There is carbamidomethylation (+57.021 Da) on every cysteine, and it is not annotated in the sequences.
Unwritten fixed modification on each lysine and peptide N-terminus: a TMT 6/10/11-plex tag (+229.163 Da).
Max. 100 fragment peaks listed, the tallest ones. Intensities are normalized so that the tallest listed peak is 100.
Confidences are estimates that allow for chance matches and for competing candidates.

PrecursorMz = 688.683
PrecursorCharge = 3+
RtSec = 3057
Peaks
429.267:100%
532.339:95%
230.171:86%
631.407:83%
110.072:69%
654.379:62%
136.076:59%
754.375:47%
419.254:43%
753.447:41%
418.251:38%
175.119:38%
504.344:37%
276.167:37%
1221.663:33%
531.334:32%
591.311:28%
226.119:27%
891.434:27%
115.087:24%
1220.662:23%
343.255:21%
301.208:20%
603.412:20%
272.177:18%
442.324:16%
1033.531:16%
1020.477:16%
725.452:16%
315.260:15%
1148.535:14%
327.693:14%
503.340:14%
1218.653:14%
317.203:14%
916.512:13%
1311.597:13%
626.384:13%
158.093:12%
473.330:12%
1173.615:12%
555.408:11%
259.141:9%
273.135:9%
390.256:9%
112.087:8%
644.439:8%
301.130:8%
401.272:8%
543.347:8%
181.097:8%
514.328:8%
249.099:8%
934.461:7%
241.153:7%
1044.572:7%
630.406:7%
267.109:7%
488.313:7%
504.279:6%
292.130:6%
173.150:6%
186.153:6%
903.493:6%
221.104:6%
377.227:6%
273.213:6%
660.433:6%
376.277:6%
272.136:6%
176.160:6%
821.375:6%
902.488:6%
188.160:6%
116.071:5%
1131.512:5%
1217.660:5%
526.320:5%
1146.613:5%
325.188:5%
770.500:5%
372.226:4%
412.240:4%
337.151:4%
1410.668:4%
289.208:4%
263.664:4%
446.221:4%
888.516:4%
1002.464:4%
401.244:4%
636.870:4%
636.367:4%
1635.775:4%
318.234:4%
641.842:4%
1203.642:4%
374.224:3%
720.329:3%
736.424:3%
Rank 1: AQPQVYQEHYSVETR
Match confidence: very strong
Could also be: none close
PTMs: only the fixed ones; Molecular formula: C88[13C]4H139N24[15N]O29; Explained intensity: 53%; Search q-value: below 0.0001; Order not fixed by the main ion series: V12-E13
Marked peaks:
110.072: immonium H
112.087: immonium R-NH3
136.076: immonium Y
158.093: y(1)-NH3
175.119: y(1)
226.119: int. QP
230.171: tag ion
249.099: int. EH-H2O
259.141: y(2)-NH3
267.109: int. EH
273.135: int. HY-CO
273.213: a(1)
276.167: y(2)
292.130: int. YQ
301.130: int. HY
301.208: b(1)
325.188: int. PQV
401.272: a(2)
412.240: b(2)-NH3
429.267: b(2)
446.221: y(7)++
504.279: y(4)
526.320: b(3)
591.311: y(5)
626.384: a(4)
636.367: b(4)-H2O
654.379: b(4)
725.452: a(5)
736.424: b(5)-NH3
753.447: b(5)
754.375: y(6)
888.516: a(6)
891.434: y(7)
916.512: b(6)
1002.464: y(8)-H2O
1020.477: y(8)
1044.572: b(7)
1131.512: y(9)-NH3
1148.535: y(9)
1173.615: b(8)
1311.597: y(10)
1410.668: y(11)
1635.775: y(13)

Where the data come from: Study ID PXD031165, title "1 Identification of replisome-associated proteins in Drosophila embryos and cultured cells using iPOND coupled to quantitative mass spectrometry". The biological material was derived from Drosophila melanogaster. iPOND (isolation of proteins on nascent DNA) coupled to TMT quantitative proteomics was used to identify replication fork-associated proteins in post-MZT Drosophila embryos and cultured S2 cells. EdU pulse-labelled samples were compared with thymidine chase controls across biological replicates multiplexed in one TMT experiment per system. The sample: extract: iPOND streptavidin pull-down of EdU-labelled nascent chromatin; multiplexed conditions: EdU pulse and thymidine chase replicates. The protease used was trypsin. The fragmentation method was HCD.